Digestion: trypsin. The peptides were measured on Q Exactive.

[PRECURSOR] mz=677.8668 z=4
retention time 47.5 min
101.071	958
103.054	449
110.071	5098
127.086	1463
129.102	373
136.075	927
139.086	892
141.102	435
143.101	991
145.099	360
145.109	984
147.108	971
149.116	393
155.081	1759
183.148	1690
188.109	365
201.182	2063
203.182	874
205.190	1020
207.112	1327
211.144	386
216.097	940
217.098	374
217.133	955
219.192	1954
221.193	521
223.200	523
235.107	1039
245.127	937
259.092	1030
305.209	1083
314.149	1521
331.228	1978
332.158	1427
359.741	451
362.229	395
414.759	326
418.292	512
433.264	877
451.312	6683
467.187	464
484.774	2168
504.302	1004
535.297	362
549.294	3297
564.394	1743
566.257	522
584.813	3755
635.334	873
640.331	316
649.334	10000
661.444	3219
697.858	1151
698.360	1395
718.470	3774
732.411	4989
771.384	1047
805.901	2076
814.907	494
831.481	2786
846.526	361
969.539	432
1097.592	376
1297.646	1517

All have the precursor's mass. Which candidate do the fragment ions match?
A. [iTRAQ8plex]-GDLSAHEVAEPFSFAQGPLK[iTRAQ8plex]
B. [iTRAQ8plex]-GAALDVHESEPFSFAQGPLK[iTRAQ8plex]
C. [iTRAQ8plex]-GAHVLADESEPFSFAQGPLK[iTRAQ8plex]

The answer is [iTRAQ8plex]-GAALDVHESEPFSFAQGPLK[iTRAQ8plex], option B. Counting the matched b and y ions gives 8 for A, 15 for B and 12 for C.

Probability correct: 0.99
Identified fragments: 101.07 -> imm. Q, 110.07 -> imm. H, 127.09 -> GP-CO internal, 155.08 -> GP internal, 183.15 -> PL-CO internal, 207.11 -> FS-CO internal, 211.14 -> PL internal, 217.13 -> PF-CO internal, 235.11 -> FS internal, 245.13 -> PF internal, 305.21 -> intact tag, 314.15 -> PFS-H2O internal, 331.23 -> y3++, 332.16 -> PFS internal, 359.74 -> y4++, 362.23 -> b1, 433.26 -> b2, 451.31 -> y1, 484.77 -> b7++, 504.30 -> b3, 549.29 -> b8++, 564.39 -> y2, 661.44 -> y3, 718.47 -> y4, 732.41 -> b5, 831.48 -> b6, 846.53 -> y5, 1097.59 -> b8